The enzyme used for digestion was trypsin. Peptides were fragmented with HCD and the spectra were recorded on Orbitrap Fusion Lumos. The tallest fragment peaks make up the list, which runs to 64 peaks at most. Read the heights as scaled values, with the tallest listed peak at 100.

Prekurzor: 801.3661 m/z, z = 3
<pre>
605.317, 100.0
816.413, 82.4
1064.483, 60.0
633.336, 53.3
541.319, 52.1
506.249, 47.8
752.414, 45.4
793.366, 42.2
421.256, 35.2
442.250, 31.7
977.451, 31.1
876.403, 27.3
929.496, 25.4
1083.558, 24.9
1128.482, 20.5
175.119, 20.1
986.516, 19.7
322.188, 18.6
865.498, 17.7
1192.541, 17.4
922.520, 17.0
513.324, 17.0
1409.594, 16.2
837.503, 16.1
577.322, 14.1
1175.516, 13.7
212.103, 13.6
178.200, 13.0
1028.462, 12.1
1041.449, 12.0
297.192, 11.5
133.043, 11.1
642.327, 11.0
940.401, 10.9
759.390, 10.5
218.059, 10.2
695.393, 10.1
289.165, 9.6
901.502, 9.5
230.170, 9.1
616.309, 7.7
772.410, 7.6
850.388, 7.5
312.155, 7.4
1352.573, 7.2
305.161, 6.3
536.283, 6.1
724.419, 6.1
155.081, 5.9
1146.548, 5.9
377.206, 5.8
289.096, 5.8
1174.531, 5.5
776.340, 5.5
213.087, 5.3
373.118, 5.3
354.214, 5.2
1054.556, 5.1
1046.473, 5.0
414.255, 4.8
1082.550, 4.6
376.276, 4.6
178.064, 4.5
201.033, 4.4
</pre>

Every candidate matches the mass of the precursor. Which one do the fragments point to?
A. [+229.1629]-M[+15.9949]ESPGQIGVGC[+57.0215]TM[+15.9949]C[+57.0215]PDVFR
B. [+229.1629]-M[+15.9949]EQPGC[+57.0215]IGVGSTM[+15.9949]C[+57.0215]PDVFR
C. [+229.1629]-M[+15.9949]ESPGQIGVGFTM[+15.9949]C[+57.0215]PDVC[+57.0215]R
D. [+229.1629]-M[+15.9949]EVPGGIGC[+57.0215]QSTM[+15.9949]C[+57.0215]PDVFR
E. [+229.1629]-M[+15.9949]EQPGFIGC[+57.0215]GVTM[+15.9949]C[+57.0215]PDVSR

Choose D, [+229.1629]-M[+15.9949]EVPGGIGC[+57.0215]QSTM[+15.9949]C[+57.0215]PDVFR. Looking at matched b and y ions, we get 10 for A, 11 for B, 3 for C, 17 for D and 3 for E.

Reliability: high, 99%
Assignments: {"133.043": "C(cam) immonium", "155.081": "internal PG", "175.119": "y1", "212.103": "internal PGG", "213.087": "internal PD", "218.059": "internal GC[+57.0215]", "230.170": "tag ion", "289.096": "internal C[+57.0215]Q", "305.161": "y2-NH3", "312.155": "internal PDV", "322.188": "y2", "373.118": "internal C[+57.0215]PD", "377.206": "b1", "421.256": "y3", "442.250": "b2-CH4SO", "506.249": "b2", "536.283": "y4", "541.319": "b3-CH4SO", "577.322": "a3", "605.317": "b3", "616.309": "y5-NH3", "633.336": "y5", "695.393": "b5-CH4SO", "752.414": "b6-CH4SO", "759.390": "b5", "776.340": "y6-NH3", "793.366": "y6", "816.413": "b6", "865.498": "b7-CH4SO", "876.403": "y7-CH4SO", "901.502": "a7", "922.520": "b8-CH4SO", "929.496": "b7", "940.401": "y7", "977.451": "y8-CH4SO", "986.516": "b8", "1041.449": "y8", "1064.483": "y9-CH4SO", "1082.550": "b9-CH4SO", "1128.482": "y9", "1146.548": "b9", "1192.541": "y10-CH4SO", "1352.573": "y11-CH4SO", "1409.594": "y12-CH4SO"}